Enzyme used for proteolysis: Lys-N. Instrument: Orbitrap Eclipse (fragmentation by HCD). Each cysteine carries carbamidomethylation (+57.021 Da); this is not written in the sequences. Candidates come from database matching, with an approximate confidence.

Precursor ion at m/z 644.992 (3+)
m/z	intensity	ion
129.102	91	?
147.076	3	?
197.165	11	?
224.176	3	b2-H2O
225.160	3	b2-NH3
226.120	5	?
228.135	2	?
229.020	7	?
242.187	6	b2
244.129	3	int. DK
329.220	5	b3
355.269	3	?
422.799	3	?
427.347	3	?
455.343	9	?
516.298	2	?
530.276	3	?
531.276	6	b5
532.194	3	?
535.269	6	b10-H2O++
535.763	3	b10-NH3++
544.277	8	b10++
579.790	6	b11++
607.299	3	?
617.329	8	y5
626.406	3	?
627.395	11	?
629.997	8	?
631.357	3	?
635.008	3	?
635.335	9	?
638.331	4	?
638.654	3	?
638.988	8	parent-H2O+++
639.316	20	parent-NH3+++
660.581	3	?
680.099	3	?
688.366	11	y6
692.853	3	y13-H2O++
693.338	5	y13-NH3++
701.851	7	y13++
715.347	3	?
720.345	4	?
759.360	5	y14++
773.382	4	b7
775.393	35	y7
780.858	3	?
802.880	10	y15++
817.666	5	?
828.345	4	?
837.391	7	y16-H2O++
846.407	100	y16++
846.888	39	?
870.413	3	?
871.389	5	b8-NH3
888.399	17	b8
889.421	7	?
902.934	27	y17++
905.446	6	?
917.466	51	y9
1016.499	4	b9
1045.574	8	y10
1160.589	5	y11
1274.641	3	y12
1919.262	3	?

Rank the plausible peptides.
1. KLSSDQNDKAASAAREEL - high

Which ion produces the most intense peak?
That peak, m/z 846.407, is y16++: the last 16 residues (SSDQNDKAASAAREEL), charge 2+.

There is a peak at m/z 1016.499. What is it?
Identity of m/z 1016.499: b9 - the first 9 residues (KLSSDQNDK), charge 1+.

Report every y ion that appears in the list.
y5, y6, y7, y9, y10, y11, y12, y13, y14, y15, y16 and y17.